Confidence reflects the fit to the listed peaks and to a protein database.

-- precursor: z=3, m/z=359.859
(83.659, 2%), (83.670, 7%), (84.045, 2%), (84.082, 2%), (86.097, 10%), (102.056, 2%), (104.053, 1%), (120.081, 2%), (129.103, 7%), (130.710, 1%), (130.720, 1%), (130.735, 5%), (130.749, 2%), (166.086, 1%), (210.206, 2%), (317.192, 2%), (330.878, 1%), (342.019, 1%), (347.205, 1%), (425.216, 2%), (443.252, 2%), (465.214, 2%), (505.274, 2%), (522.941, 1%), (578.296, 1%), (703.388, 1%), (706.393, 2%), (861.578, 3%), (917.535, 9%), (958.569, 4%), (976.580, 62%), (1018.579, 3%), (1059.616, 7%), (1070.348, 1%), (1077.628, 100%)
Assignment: EELKIGNKM[Oxidation]
Est. probability: 90%
Alternative assignments: nothing close
PTMs: oxidation on M9; Monoisotopic mass: 1076.5536 Da; Bonds covered: 3 of 8; Species: Homo sapiens
Fragment ions:
84.045	Imm-E-H2O
84.082	Imm-K-NH3
86.097	Imm-L/I
102.056	a1
104.053	Imm-M
465.214	y4
578.296	y5
706.393	y6

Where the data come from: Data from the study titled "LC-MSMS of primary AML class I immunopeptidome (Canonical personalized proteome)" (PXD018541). The sample was taken from Homo sapiens. The study sought tumor-specific antigens for an anti-leukemia vaccine by deep profiling of MHC class I-presented peptides from primary acute myeloid leukemia samples of 19 patients. Immunopeptidomes were searched against personalized canonical proteomes derived from each patient's RNA sequencing. One patient sample was expanded as a xenograft tumor in immunodeficient mice. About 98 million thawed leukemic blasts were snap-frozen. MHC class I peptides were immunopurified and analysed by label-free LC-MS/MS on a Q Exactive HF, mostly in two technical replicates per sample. Conditions of this sample: material: xenograft tumor from NSG mouse; clinical group: acute myeloid leukemia; extract: MHC class I peptides. Measurement was carried out with no protease digestion. Instrument of acquisition: Q Exactive HF.